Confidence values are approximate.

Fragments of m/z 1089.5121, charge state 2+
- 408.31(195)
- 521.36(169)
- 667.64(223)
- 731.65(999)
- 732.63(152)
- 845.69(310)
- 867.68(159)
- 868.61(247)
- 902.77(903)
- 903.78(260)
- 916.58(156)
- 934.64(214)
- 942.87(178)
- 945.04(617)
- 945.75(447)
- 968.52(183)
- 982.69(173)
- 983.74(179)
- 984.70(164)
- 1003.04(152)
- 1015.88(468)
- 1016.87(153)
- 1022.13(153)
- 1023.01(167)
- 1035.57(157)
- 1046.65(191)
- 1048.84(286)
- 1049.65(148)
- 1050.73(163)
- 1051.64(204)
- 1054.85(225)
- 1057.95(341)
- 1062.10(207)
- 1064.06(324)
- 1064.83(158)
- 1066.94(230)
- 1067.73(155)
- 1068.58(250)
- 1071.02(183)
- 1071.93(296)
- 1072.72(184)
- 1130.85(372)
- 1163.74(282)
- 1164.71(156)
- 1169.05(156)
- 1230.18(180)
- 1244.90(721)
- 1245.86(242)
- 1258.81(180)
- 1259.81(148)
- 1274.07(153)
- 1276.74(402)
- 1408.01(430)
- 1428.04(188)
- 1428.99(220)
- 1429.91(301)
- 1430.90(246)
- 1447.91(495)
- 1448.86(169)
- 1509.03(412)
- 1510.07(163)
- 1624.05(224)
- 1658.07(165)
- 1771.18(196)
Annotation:
408.31 y3
731.65 y6
845.69 y7
902.77 y8
1015.88 y9
1130.85 y10
1244.90 y11
1408.01 y12
1509.03 y13
1624.05 y14
934.64 b7
1048.84 b8
1163.74 b9
1276.74 b10
1447.91 b12
1658.07 b14
1771.18 b15
942.87 y16-H2O(2+)
916.58 b7-H2O
1258.81 b10-H2O
1429.91 b12-H2O
732.63 y6 isotope
903.78 y8 isotope
1016.87 y9 isotope
1049.65 b8 isotope
1164.71 b9 isotope
1245.86 y11 isotope
1430.90 b12-H2O isotope
1448.86 b12 isotope
1510.07 y13 isotope
Proposed peptides:
* IYDYDTYNDLGNPLLNM(+15.99)K | confident
Mods: oxidation on M17 | Chemical formula: C97H144N22O33S | Mass error: +5.0 ppm | Intensity explained: 57% | Backbone bonds with an ion: 11 of 17 | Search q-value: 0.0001 | Precursor neutral mass: 2177.010 Da | Order taken from the database: I1-Y4, P13-L14, N16-K18

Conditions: Sample origin: Selaginella moellendorffii. Sample details: run type: fraction series; material: green tissue; extract: native protein extract, size exclusion chromatography; fraction: SEC fraction 26. Digestion protease: trypsin. What were the spectra measured on? Orbitrap Fusion Lumos. Expect fragment mass errors of up to 0.5 m/z.